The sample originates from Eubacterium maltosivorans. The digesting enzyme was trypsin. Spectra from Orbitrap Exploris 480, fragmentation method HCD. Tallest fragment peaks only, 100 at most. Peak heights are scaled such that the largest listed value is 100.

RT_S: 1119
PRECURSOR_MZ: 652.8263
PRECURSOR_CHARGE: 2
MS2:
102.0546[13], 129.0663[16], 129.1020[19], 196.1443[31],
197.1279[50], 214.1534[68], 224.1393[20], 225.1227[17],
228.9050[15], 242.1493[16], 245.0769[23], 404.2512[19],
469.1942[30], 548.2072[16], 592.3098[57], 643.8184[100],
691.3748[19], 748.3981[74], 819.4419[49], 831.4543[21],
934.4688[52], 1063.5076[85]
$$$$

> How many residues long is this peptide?
13 residues.

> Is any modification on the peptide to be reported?
No modifications to list.

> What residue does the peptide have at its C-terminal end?
K (lysine).

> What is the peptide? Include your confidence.
QIEDAGVGMSGLK - 99%

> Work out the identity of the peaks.
prec-H2O++ 643.8184, y11 1063.5076, y8 748.3981, a2 214.1534, y6 592.3098, y10 934.4688, y9 819.4419, b4-NH3 469.1942, int ED 245.0769, b2-H2O 224.1393, y7 691.3748, y4 404.2512, y1-H2O 129.1020, b2-NH3 225.1227, int AG 129.0663, b2 242.1493, immonium E 102.0546

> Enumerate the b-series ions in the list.
b2.

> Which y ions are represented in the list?
y4, y6, y7, y8, y9, y10 and y11.

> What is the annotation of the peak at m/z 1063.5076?
The ion at m/z 1063.5076 is y11, corresponding to the last 11 residues (EDAGVGMSGLK), charge 1+.